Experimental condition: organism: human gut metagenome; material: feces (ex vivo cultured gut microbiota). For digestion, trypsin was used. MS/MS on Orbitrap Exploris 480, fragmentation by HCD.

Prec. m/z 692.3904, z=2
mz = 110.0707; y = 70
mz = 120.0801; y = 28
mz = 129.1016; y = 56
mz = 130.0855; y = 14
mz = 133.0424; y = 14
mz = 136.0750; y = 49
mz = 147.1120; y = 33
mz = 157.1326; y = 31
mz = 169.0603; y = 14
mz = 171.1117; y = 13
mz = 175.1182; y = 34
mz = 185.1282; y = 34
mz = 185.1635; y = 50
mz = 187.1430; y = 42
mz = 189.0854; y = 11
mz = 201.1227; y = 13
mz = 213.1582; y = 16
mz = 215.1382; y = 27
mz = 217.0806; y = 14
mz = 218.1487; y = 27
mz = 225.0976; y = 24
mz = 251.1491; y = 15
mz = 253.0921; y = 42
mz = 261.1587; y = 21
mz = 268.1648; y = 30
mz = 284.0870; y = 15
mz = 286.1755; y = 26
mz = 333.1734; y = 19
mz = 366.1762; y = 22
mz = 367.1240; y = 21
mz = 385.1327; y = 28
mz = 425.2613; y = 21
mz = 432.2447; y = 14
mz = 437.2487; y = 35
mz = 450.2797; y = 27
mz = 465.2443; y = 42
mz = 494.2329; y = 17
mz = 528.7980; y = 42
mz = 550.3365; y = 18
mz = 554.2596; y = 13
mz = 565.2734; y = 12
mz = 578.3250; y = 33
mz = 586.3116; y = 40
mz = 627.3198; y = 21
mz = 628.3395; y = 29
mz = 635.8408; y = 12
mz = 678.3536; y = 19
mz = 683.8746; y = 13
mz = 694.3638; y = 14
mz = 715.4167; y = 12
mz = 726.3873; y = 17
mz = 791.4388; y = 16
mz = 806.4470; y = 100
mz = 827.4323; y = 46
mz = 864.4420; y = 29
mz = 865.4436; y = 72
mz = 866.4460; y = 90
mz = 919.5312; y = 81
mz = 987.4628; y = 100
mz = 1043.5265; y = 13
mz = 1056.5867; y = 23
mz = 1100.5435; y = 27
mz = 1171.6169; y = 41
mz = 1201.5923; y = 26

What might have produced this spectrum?
LVDHLINEFRK
Probability correct: 0.99

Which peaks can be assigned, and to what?
mz,ion
110.07,H immonium
120.08,F immonium
129.10,y1-H2O
130.09,y1-NH3
147.11,y1
185.16,a2
213.16,b2
366.18,int. DHL
437.25,a4
450.28,y3
465.24,b4
528.80,y8++
578.33,b5
586.31,y9++
635.84,y10++
683.87,precursor-NH3++
806.45,y6
919.53,y7
1056.59,y8
1171.62,y9
Probable co-eluting peptide: ALTIC[Carbamidomethyl]TVSDHIR [z=2] - y1 175.12, b2 185.13, b3 286.18, y3 425.26, y5 627.32, y6 726.39, y7 827.43, y8 987.46, y9 1100.54, y10 1201.59